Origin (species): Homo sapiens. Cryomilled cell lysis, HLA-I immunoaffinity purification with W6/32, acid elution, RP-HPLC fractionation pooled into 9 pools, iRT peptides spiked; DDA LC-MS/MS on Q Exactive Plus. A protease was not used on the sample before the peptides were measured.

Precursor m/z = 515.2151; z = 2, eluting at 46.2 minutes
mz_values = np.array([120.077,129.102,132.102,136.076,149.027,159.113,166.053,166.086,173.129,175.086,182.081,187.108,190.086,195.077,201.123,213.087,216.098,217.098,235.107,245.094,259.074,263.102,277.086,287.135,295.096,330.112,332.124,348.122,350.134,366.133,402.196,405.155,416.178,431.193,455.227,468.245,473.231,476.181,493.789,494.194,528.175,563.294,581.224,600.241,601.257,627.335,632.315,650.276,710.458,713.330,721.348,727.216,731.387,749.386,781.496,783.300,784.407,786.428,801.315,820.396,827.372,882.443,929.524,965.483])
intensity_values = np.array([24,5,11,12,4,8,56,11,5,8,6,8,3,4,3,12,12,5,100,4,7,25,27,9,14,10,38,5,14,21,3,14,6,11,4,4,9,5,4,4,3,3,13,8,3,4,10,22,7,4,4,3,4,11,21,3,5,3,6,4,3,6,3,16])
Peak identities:
m/z 235.107: a2
m/z 166.053: y1
m/z 332.124: b3-H2O
m/z 277.086: y2-H2O
m/z 263.102: b2
m/z 366.133: y3
m/z 295.096: y2
m/z 350.134: b3
m/z 581.224: y5
m/z 216.098: internal SQ
m/z 431.193: b4-H2O
m/z 287.135: internal SQA
m/z 159.113: internal SV-CO
m/z 187.108: internal SV
m/z 416.178: internal SQAE
m/z 476.181: y4-H2O
m/z 348.122: y3-H2O
m/z 245.094: b2-H2O
m/z 494.194: y4
m/z 402.196: internal SVSQ
Call: DFSVSQAEM[Oxidation]
Conf.: very strong, 99%
Modified residues: oxidation on M9
Elemental formula: C42H64N10O18S
Theoretical neutral mass: 1028.4121 Da
Cleavages seen: 7 of 8
Protein match: ATP-binding cassette sub-family F member 1 (ABCF1, Q8NE71)
Species: Homo sapiens
Precursor neutral mass: 1028.416 Da
Order not shown by the fragments: D1-F2